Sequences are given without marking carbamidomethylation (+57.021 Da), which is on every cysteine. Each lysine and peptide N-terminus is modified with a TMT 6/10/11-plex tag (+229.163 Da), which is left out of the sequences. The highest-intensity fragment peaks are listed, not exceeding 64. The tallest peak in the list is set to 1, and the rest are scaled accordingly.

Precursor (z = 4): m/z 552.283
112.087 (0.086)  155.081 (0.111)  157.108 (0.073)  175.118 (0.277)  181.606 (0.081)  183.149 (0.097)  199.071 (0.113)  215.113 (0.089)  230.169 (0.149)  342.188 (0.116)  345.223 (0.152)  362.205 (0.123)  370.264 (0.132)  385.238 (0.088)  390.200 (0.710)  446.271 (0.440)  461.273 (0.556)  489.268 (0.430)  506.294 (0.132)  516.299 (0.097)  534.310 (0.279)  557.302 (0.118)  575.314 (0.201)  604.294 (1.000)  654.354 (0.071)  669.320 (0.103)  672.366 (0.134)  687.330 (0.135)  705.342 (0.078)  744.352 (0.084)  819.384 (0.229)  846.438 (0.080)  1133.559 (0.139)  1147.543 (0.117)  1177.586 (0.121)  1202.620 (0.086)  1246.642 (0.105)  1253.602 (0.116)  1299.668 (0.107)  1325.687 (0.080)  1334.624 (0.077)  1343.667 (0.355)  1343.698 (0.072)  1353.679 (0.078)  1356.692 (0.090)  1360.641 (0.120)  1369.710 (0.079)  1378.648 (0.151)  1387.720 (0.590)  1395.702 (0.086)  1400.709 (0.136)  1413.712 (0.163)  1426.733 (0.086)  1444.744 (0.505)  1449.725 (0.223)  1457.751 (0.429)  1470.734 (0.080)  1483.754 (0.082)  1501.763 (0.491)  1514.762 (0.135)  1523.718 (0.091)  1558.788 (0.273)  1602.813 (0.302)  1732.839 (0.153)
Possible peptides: no confident match

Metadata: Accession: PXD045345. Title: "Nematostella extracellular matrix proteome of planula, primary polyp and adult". This sample is of Nematostella vectensis origin. The protein sample was treated with trypsin for digestion. The measurements were made on Q Exactive.